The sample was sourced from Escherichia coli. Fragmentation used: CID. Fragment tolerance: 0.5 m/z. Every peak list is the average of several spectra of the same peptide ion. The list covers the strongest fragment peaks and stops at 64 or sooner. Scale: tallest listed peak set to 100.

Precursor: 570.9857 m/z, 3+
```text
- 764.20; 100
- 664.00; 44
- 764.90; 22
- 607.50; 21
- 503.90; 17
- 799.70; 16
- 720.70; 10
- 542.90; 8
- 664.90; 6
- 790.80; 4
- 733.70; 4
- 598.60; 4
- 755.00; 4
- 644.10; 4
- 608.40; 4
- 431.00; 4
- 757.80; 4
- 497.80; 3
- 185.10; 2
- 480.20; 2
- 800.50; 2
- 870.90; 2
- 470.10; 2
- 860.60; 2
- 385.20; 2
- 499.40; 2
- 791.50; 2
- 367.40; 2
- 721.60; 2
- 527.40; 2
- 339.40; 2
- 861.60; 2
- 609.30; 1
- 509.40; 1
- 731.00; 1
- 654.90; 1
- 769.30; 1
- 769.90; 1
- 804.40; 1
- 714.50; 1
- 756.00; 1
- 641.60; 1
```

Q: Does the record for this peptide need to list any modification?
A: Nope.

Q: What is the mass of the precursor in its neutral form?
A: The neutral mass is 1709.935 Da, from (m/z − 1.00728) × 3.

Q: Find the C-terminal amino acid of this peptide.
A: That is lysine (K).

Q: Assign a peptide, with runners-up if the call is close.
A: LASLLESHPYLATPAK
Probability: 99%

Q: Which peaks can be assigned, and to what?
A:
b2: 185.10
b4: 385.20
y8^2: 431.00
b5-H2O: 480.20
y10^2: 542.90
y11^2: 607.50
y12^2: 664.00
y13^2: 720.70
y14-H2O^2: 755.00
y14^2: 764.20
y15^2: 799.70
y8: 860.60